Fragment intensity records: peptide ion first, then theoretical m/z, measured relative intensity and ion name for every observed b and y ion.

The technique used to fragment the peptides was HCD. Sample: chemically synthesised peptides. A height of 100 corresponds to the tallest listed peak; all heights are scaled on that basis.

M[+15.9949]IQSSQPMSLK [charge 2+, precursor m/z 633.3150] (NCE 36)
(147.1128, 18) (y1); (260.1969, 8) (y2); (261.1267, 21) (b2); (347.2289, 25) (y3); (389.1853, 17) (b3); (476.2173, 3) (b4); (478.2694, 5) (y4); (575.3221, 100) (y5);
(691.3079, 1) (b6); (703.3807, 3) (y6); (790.4128, 15) (y7); (877.4448, 36) (y8); (1005.5034, 21) (y9); (1118.5874, 4) (y10)

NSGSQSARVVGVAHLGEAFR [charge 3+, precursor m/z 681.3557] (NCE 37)
(175.1190, 42) (y1); (202.0822, 30) (b2); (322.1874, 11) (y2); (393.2245, 17) (y3); (415.2194, 22) (y7^2); (444.2201, 13) (b9^2); (522.2651, 10) (b11^2); (522.2671, 10) (y4);
(579.2885, 100) (y5); (692.3726, 87) (y6); (784.9364, 18) (y15^2); (829.4315, 37) (y7); (848.9657, 15) (y16^2); (887.4330, 23) (b9); (892.4818, 31) (y17^2); (900.4686, 32) (y8);
(920.9925, 69) (y18^2); (934.4741, 11) (b19^2); (964.5085, 28) (y19^2); (1043.5228, 16) (b11); (1056.5585, 25) (y10); (1142.5913, 14) (b12); (1213.6284, 38) (b13)

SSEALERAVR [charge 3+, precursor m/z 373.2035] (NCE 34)
(175.0713, 16) (b2); (175.1190, 52) (y1); (251.1664, 19) (y4^2); (274.1874, 5) (y2); (315.6877, 8) (y5^2); (345.2245, 11) (y3); (372.2298, 22) (y6^2); (407.7483, 100) (y7^2);
(472.2696, 96) (y8^2); (515.7856, 74) (y9^2)

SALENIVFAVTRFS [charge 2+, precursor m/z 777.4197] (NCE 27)
(159.0764, 5) (b2); (272.1605, 16) (b3); (401.2031, 7) (b4); (510.2671, 19) (y4); (515.2460, 16) (b5); (609.3355, 24) (y5); (628.3301, 22) (b6); (680.3726, 28) (y6);
(827.4410, 76) (y7); (926.5094, 100) (y8); (1039.5935, 21) (y9); (1153.6365, 32) (y10); (1282.6790, 12) (y11)

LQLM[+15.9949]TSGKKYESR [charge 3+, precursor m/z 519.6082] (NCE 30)
(175.1190, 5) (y1); (242.1499, 28) (b2); (262.1510, 10) (y2); (341.6796, 2) (y5^2); (355.2340, 3) (b3); (391.1936, 3) (y3); (405.7271, 1) (y6^2); (434.2378, 1) (y7^2);
(477.7538, 4) (y8^2); (502.2694, 3) (b4); (528.2776, 12) (y9^2); (554.2569, 8) (y4); (601.7953, 21) (y10^2); (658.3373, 100) (y11^2); (682.3519, 12) (y5); (722.3666, 21) (y12^2);
(810.4468, 1) (y6); (867.4683, 2) (y7); (954.5003, 2) (y8); (1055.5480, 5) (y9)

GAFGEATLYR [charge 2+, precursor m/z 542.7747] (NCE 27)
(129.0659, 6) (b2); (175.1190, 7) (y1); (276.1343, 11) (b3); (333.1557, 7) (b4); (338.1823, 12) (y2); (376.7005, 1) (y6^2); (451.2664, 12) (y3); (462.1983, 4) (b5);
(478.7455, 37) (y8^2); (514.2640, 1) (y9^2); (533.2354, 2) (b6); (552.3140, 33) (y4); (623.3511, 58) (y5); (634.2831, 1) (b7); (747.3672, 1) (b8); (752.3937, 32) (y6);
(809.4152, 100) (y7); (910.4305, 1) (b9); (956.4836, 16) (y8)

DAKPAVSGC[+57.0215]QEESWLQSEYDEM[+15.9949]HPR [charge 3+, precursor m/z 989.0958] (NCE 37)
(175.1190, 40) (y1); (272.1717, 100) (y2); (315.1663, 13) (b3); (409.2306, 21) (y3); (572.2586, 14) (b11^2); (582.3246, 31) (b6); (685.3086, 22) (y5); (800.3356, 26) (y6);
(886.4088, 15) (b9); (963.3989, 14) (y7); (1092.4415, 20) (y8); (1179.4735, 32) (y9); (1272.5525, 14) (b12); (1307.5321, 17) (y10); (1359.5845, 20) (b13)

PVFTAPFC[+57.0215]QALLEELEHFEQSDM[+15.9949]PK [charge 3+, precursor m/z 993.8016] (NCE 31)
(147.1128, 4) (y1); (197.1284, 83) (b2); (244.1656, 30) (y2); (344.1969, 42) (b3); (391.2010, 20) (y3); (445.2445, 29) (b4); (506.2279, 4) (y4); (516.2817, 35) (b5);
(567.7479, 9) (y9^2); (593.2599, 9) (y5); (688.8112, 4) (y11^2); (721.3185, 9) (y6); (753.3325, 3) (y12^2); (760.4028, 2) (b7); (817.8538, 2) (y13^2); (850.3611, 12) (y7);
(874.3958, 4) (y14^2); (930.9379, 6) (y15^2); (966.4564, 9) (y16^2); (997.4295, 16) (y8); (1030.4857, 4) (y17^2); (1110.5010, 14) (y18^2); (1119.5292, 4) (b10); (1134.4884, 18) (y9);
(1184.0353, 10) (y19^2); (1232.5616, 100) (y20^2); (1237.5885, 3) (b21^2); (1263.5310, 12) (y10); (1268.0802, 19) (y21^2); (1318.6040, 12) (y22^2); (1376.6151, 8) (y11); (1441.6724, 5) (y24^2);
(1505.6577, 9) (y12); (1634.7003, 8) (y13); (1747.7843, 6) (y14); (1860.8684, 4) (y15)

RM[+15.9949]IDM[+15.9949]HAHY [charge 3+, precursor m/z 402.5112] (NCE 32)
(182.0812, 100) (y1); (264.1217, 25) (y4^2); (304.1438, 20) (b2); (319.1401, 41) (y2); (337.6394, 11) (y5^2); (390.1772, 38) (y3); (408.6782, 15) (b6^2); (417.2278, 8) (b3);
(444.1967, 8) (b7^2); (527.2361, 16) (y4); (532.2548, 48) (b4); (679.2902, 10) (b5); (887.3862, 8) (b7)

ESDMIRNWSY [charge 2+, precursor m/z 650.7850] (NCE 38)
(182.0812, 100) (y1); (217.0819, 6) (b2); (269.1132, 35) (y2); (332.1089, 34) (b3); (463.1493, 7) (b4); (725.3365, 55) (y5); (732.3345, 18) (b6); (838.4206, 42) (y6);
(846.3774, 30) (b7); (969.4611, 33) (y7); (1032.4568, 6) (b8); (1084.4880, 32) (y8); (1119.4888, 7) (b9); (1171.5200, 12) (y9)

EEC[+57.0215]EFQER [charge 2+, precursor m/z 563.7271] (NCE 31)
(175.1190, 25) (y1); (259.0925, 10) (b2); (290.1479, 2) (y4^2); (304.1616, 33) (y2); (419.1231, 4) (b3); (432.2201, 50) (y3); (434.6845, 22) (y6^2); (579.2885, 100) (y4);
(708.3311, 71) (y5); (868.3618, 80) (y6); (997.4044, 2) (y7)

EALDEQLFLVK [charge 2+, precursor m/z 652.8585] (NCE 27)
(147.1128, 46) (y1); (201.0870, 61) (b2); (246.1812, 35) (y2); (314.1711, 8) (b3); (359.2653, 36) (y3); (374.2418, 3) (y6^2); (429.1980, 5) (b4); (438.7631, 2) (y7^2);
(496.2766, 3) (y8^2); (506.3337, 46) (y4); (552.8186, 19) (y9^2); (558.2406, 2) (b5); (588.3372, 1) (y10^2); (619.4178, 35) (y5); (686.2991, 3) (b6); (747.4763, 41) (y6);
(799.3832, 3) (b7); (876.5189, 52) (y7); (946.4517, 3) (b8); (991.5459, 100) (y8); (1059.5356, 2) (b9); (1104.6299, 40) (y9); (1158.6041, 1) (b10); (1175.6670, 3) (y10)

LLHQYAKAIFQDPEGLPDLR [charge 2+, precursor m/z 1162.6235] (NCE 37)
(175.1190, 11) (y1); (288.2030, 58) (y2); (364.2343, 34) (b3); (492.2929, 17) (b4); (500.2827, 5) (y4); (655.3562, 8) (b5); (670.3882, 13) (y6); (726.3933, 9) (b6);
(854.4883, 3) (b7); (896.4836, 100) (y8); (925.5254, 7) (b8); (1038.6095, 4) (b9); (1139.5691, 5) (y10); (1286.6376, 10) (y11); (1399.7216, 8) (y12); (1428.7634, 4) (b12);
(1470.7587, 11) (y13); (1598.8536, 5) (y14); (1669.8907, 6) (y15); (1832.9541, 7) (y16); (1961.0127, 4) (y17)

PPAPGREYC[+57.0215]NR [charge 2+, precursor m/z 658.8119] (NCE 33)
(175.1190, 47) (y1); (195.1128, 10) (b2); (266.1499, 22) (b3); (449.1925, 6) (y3); (526.2405, 35) (y8^2); (561.7591, 27) (y9^2); (610.2855, 100) (y10^2); (612.2559, 20) (y4);
(705.3679, 7) (b7); (1051.4738, 8) (y8); (1142.5048, 24) (b10)